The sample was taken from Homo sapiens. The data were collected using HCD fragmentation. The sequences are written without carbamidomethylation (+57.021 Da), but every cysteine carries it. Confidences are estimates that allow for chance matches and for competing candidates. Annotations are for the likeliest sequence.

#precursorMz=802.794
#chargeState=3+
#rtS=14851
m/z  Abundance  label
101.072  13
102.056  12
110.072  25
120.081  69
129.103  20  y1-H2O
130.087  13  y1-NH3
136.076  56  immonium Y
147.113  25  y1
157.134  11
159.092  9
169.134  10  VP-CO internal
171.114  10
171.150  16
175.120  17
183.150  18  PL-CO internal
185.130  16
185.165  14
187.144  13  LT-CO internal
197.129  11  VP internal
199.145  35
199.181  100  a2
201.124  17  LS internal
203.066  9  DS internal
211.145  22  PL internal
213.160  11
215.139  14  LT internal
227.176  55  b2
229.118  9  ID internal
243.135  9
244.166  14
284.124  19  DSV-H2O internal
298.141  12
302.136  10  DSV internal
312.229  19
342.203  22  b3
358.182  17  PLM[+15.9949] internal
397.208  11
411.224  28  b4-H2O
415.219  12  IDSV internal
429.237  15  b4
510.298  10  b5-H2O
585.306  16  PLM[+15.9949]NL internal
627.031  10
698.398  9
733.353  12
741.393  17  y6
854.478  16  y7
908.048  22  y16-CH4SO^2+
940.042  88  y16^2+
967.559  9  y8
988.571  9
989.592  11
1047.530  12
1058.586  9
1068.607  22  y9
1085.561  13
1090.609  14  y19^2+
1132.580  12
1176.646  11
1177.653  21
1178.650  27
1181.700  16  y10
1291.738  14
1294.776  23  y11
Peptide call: LIDSVPLM[+15.9949]NLLLTLLSTSYRK, confident
Modifications: oxidation on M8 | Chemical formula: C109H188N26O32S | Calculated mass: 2405.3604 Da | Explained intensity: 61% | Order taken from the database: P6-L10, S16-R20